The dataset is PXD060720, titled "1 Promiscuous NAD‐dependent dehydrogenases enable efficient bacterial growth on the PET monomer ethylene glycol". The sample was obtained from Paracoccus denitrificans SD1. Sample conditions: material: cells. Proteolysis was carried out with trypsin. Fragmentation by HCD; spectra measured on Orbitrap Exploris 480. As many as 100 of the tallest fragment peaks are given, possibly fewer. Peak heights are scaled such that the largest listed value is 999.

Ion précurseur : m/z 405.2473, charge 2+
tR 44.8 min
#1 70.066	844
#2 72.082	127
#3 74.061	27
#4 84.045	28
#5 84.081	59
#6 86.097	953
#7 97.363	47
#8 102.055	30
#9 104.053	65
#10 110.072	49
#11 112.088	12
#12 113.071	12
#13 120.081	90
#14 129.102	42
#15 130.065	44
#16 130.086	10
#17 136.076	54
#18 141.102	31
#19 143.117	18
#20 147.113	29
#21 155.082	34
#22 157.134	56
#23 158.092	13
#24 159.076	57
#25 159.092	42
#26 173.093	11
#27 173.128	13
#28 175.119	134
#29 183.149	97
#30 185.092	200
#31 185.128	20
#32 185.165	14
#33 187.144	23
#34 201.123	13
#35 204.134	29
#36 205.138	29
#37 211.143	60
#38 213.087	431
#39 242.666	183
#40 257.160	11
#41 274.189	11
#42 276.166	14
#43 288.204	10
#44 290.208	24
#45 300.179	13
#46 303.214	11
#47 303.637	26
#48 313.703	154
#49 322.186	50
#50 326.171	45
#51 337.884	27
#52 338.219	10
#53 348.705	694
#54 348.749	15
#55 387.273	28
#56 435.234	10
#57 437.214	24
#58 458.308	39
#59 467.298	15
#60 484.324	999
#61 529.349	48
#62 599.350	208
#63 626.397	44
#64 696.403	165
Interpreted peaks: 175.119 (y1 +R), 274.189 (y2 +V), 387.273 (y3 +L), 484.324 (y4 +P), 242.666 (y4++), 599.350 (y5 +D), 300.179 (y5++), 696.403 (y6 +P), 348.705 (y6++), 211.143 (b2 +LP), 326.171 (b3 +D), 158.092 (y1-NH3), 257.160 (y2-NH3), 467.298 (y4-NH3), 183.149 (a2), 185.092 (PD-CO internal), 213.087 (PD internal), 70.066 (imm. P), 72.082 (imm. V), 86.097 (imm. L/I), 112.088 (imm. R-NH3)
Interpretation: LPDPLVR
Confidence: very high
Also possible: none close
Formula: C37H64N10O10
Matched intensity: 78%
Cleavages seen: 6 of 6
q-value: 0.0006
Species: Paracoccus denitrificans
Order not shown by the fragments: none